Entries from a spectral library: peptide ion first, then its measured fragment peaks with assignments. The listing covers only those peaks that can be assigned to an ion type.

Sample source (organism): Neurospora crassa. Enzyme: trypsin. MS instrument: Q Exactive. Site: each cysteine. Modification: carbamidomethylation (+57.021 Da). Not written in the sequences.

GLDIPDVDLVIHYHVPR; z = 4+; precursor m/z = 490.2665
<mz>921.508</mz><i>316</i> [y7+]
<mz>808.423</mz><i>433</i> [y6+]
<mz>731.895</mz><i>127</i> [y12++]
<mz>671.362</mz><i>518</i> [y5+]
<mz>639.337</mz><i>37</i> [PDVDLV internal]
<mz>624.844</mz><i>81</i> [y10++]
<mz>567.330</mz><i>122</i> [y9++]
<mz>540.265</mz><i>116</i> [PDVDL internal]
<mz>510.791</mz><i>102</i> [y8++]
<mz>508.302</mz><i>350</i> [y4+]
<mz>461.256</mz><i>150</i> [y7++]
<mz>443.213</mz><i>73</i> [DVDL internal]
<mz>427.184</mz><i>282</i> [PDVD internal]
<mz>404.715</mz><i>281</i> [y6++]
<mz>371.237</mz><i>199</i> [y3+]
<mz>330.129</mz><i>143</i> [DVD internal]
<mz>328.189</mz><i>128</i> [VDL internal]
<mz>312.156</mz><i>108</i> [PDV internal]
<mz>301.129</mz><i>98</i> [HY internal]
<mz>286.140</mz><i>390</i> [b3+]
<mz>272.172</mz><i>328</i> [y2+]
<mz>255.145</mz><i>101</i> [y2-NH3+]
<mz>251.150</mz><i>87</i> [IH internal]
<mz>229.118</mz><i>216</i> [LD internal]
<mz>215.103</mz><i>83</i> [DV internal]
<mz>213.087</mz><i>393</i> [PD internal]
<mz>201.124</mz><i>862</i> [LD-CO internal]
<mz>187.108</mz><i>79</i> [DV-CO internal]
<mz>185.092</mz><i>170</i> [PD-CO internal]
<mz>175.119</mz><i>344</i> [y1+]
<mz>171.113</mz><i>442</i> [b2+]
<mz>143.118</mz><i>999</i> [a2+]
<mz>136.076</mz><i>251</i> [Y immonium]
<mz>112.087</mz><i>38</i> [R-NH3 immonium]
<mz>110.072</mz><i>433</i> [H immonium]
Confidence in the match: 99%

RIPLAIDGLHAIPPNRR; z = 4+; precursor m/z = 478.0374
<mz>836.499</mz><i>185</i> [b8+]
<mz>779.481</mz><i>205</i> [b7+]
<mz>679.884</mz><i>105</i> [y12++]
<mz>639.369</mz><i>322</i> [y5+]
<mz>623.345</mz><i>335</i> [y11++]
<mz>622.343</mz><i>302</i> [y5-NH3+]
<mz>565.833</mz><i>399</i> [y10++]
<mz>551.368</mz><i>772</i> [b5+]
<mz>523.371</mz><i>320</i> [a5+]
<mz>480.778</mz><i>339</i> [y8++]
<mz>480.330</mz><i>445</i> [b4+]
<mz>465.257</mz><i>188</i> [PPNR internal]
<mz>452.335</mz><i>181</i> [a4+]
<mz>412.250</mz><i>289</i> [y7++]
<mz>395.266</mz><i>223</i> [IPLA internal]
<mz>379.208</mz><i>143</i> [GLHA internal]
<mz>322.188</mz><i>140</i> [LHA internal]
<mz>320.855</mz><i>402</i> [y8+++]
<mz>320.189</mz><i>462</i> [y5++]
<mz>282.181</mz><i>460</i> [PLA internal]
<mz>270.193</mz><i>467</i> [b2+]
<mz>175.119</mz><i>582</i> [y1+]
<mz>110.072</mz><i>999</i> [H immonium]
Confidence in the match: 99%

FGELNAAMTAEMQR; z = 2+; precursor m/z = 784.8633
<mz>1235.594</mz><i>143</i> [y11+]
<mz>1122.505</mz><i>617</i> [y10+]
<mz>1105.479</mz><i>131</i> [y10-NH3+]
<mz>1008.461</mz><i>517</i> [y9+]
<mz>937.423</mz><i>999</i> [y8+]
<mz>866.387</mz><i>740</i> [y7+]
<mz>735.346</mz><i>523</i> [y6+]
<mz>634.298</mz><i>223</i> [y5+]
<mz>615.279</mz><i>78</i> [b6-NH3+]
<mz>563.260</mz><i>125</i> [y4+]
<mz>544.240</mz><i>134</i> [b5-NH3+]
<mz>447.224</mz><i>72</i> [b4+]
<mz>434.220</mz><i>289</i> [y3+]
<mz>417.193</mz><i>90</i> [y3-NH3+]
<mz>334.140</mz><i>629</i> [b3+]
<mz>306.145</mz><i>135</i> [a3+]
<mz>303.177</mz><i>90</i> [y2+]
<mz>300.155</mz><i>185</i> [GEL internal]
<mz>299.172</mz><i>136</i> [LNA internal]
<mz>286.151</mz><i>106</i> [y2-NH3+]
<mz>257.125</mz><i>122</i> [NAA internal]
<mz>243.133</mz><i>110</i> [EL internal]
<mz>228.135</mz><i>156</i> [LN internal]
<mz>215.139</mz><i>73</i> [EL-CO internal]
<mz>205.098</mz><i>674</i> [b2+]
<mz>187.072</mz><i>180</i> [GE internal]
<mz>186.088</mz><i>199</i> [NA internal]
<mz>177.103</mz><i>182</i> [a2+]
<mz>175.119</mz><i>376</i> [y1+]
<mz>158.092</mz><i>136</i> [y1-NH3+]
<mz>120.081</mz><i>690</i> [F immonium]
<mz>102.056</mz><i>214</i> [E immonium]
Confidence in the match: 99%

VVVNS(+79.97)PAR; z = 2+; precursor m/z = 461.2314
<mz>724.420</mz><i>102</i> [y7-H3PO4+]
<mz>723.319</mz><i>101</i> [y6+]
<mz>625.343</mz><i>705</i> [y6-H3PO4+]
<mz>624.252</mz><i>59</i> [y5+]
<mz>526.274</mz><i>398</i> [y5-H3PO4+]
<mz>412.231</mz><i>102</i> [y4-H3PO4+]
<mz>343.210</mz><i>381</i> [y3+]
<mz>326.184</mz><i>42</i> [y3-NH3+]
<mz>325.197</mz><i>12</i> [y3-H2O+]
<mz>263.641</mz><i>25</i> [y5-H3PO4++]
<mz>199.145</mz><i>360</i> [b2+]
<mz>175.119</mz><i>306</i> [y1+]
<mz>171.149</mz><i>999</i> [a2+]
<mz>169.098</mz><i>39</i> [PA internal]
<mz>158.093</mz><i>37</i> [y1-NH3+]
<mz>157.109</mz><i>15</i> [y1-H2O+]
<mz>141.103</mz><i>14</i> [PA-CO internal]
<mz>112.088</mz><i>35</i> [R-NH3 immonium]
Confidence in the match: 99%